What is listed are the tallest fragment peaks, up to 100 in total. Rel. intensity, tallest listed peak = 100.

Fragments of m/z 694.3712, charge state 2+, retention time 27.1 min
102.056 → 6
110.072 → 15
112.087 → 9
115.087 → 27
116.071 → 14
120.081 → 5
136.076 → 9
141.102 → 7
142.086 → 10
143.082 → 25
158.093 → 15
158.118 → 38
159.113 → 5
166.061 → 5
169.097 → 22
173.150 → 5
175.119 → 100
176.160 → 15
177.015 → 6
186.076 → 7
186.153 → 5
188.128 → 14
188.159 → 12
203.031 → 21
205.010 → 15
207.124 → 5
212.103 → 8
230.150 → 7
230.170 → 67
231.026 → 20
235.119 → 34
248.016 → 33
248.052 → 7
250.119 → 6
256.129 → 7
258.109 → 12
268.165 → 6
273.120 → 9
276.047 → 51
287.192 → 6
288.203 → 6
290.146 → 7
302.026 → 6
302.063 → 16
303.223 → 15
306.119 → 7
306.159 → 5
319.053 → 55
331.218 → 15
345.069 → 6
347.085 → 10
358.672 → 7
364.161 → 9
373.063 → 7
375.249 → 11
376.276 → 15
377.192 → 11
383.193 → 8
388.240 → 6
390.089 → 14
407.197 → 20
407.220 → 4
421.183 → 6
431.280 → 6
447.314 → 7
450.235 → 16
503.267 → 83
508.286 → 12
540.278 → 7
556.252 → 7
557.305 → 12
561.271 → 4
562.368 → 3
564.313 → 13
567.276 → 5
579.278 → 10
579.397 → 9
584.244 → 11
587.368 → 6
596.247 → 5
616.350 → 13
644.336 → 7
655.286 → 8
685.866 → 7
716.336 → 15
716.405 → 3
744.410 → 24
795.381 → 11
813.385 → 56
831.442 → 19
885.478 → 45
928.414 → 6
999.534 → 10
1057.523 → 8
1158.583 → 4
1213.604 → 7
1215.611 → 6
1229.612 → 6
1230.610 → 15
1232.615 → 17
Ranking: {"[TMT6plex]-TGDLQSPAVDR": "99%"}
Mods: a TMT 6/10/11-plex tag on the N-terminus; Mass error: -2.0 ppm; Matched intensity: 34%; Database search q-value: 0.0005; Stretches of unproven order: P7-A8
Assigned peaks: immonium R-NH3 (112.087), y_1-NH3 (158.093), y_1 (175.119), whole tag (230.170), int SPA (256.129), int PAV (268.165), y_2-NH3 (273.120), y_2 (290.146), a_1 (303.223), b_1 (331.218), int PAVD (383.193), b_2 (388.240), b_3 (503.267), y_5-NH3 (540.278), y_5 (557.305), b_4 (616.350), y_6 (644.336), parent-NH3++ (685.866), b_5 (744.410), b_6 (831.442), y_8 (885.478), b_8 (999.534), y_10 (1057.523)

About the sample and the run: The material is from Mus musculus. Recorded for this sample: strain: C57BL/6 background; material: tibialis anterior muscle; health: mixed: healthy and Duchenne muscular dystrophy models; time: 80 weeks of age; multiplexed genotypes: wild type, mdx, mdx52 (3 mice each); fraction: IEF fraction 24. The peptides come from proteins digested with trypsin. Instrument: Q Exactive, HCD.